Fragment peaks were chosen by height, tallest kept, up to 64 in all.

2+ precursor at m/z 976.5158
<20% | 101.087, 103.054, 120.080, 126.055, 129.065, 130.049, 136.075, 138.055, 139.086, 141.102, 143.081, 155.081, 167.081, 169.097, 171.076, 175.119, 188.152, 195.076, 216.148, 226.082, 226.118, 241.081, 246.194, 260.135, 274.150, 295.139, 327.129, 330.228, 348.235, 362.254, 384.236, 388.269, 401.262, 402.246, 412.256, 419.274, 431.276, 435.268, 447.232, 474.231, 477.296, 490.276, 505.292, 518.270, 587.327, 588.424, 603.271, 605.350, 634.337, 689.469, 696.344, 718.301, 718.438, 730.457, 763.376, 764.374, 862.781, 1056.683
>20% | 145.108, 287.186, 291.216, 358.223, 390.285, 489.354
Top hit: [iTRAQ4plex]-AAAFEEQENETVVVK[iTRAQ4plex], probability 0.99
Modified residues: an iTRAQ 4-plex tag on the N-terminus and an iTRAQ 4-plex tag on K15
Molecular formula: C80[13C]6H138N20[15N]2O29
Theoretical neutral mass: 1951.0142 Da
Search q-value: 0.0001
Source protein: Talin-1 (TLN1, Q9Y490)
Residues: 2477-2491
Neutral mass: 1951.017 Da
Fragment ions: y1 291.216, y2 390.285, y3 489.354, y4 588.424, y5 689.469, b1 216.148, b2 287.186, b3 358.223, b4 505.292, b5 634.337, b6 763.376, a1 188.152, a3 330.228, a4 477.296, internal-AA 143.081, Imm-F 120.080

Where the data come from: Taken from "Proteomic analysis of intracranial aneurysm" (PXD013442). This one is from Homo sapiens. Sample details: material: brain vessel tissue; groups in itraq mix: control and three intracranial aneurysm subgroups (pooled). Protein digestion was performed with trypsin. Instrument: LTQ Orbitrap; fragmentation: HCD.